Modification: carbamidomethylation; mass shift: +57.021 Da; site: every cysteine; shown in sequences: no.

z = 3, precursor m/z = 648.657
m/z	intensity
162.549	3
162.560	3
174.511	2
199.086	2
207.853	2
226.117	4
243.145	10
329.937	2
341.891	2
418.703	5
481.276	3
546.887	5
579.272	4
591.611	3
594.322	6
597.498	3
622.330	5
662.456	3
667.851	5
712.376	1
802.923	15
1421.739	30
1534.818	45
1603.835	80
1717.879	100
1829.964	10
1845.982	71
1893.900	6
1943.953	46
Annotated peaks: 579.272 -> y4, 481.276 -> y7 2+, 594.322 -> y9 2+, 667.851 -> y10 2+, 1421.739 -> y11, 1534.818 -> y12, 243.145 -> b2, 1603.835 -> y13-H3PO4, 1717.879 -> y14-H3PO4, 226.117 -> b2-NH3, 1943.953 -> precursor
Peptide: KNS[Phospho]LSFPELLRPFCR
Confidence: 90%
Other possibilities: KNSLS[Phospho]FPELLRPFCR - 10%
The doubt is over which residue is modified.
Theoretical neutral mass: 1942.9489 Da; Backbone bonds with an ion: 7 of 14; Measured neutral mass: 1942.949 Da; Stretches of unproven order: K1-N2, P7-E8, L9-R11, P12-R15

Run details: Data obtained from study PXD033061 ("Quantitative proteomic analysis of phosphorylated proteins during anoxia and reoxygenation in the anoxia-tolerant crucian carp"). Species sampled: Carassius carassius. The sample: material: brain; extract: phosphopeptides (TiO2 enrichment). Enzymatic digestion was performed using trypsin. The spectra were recorded on Q Exactive.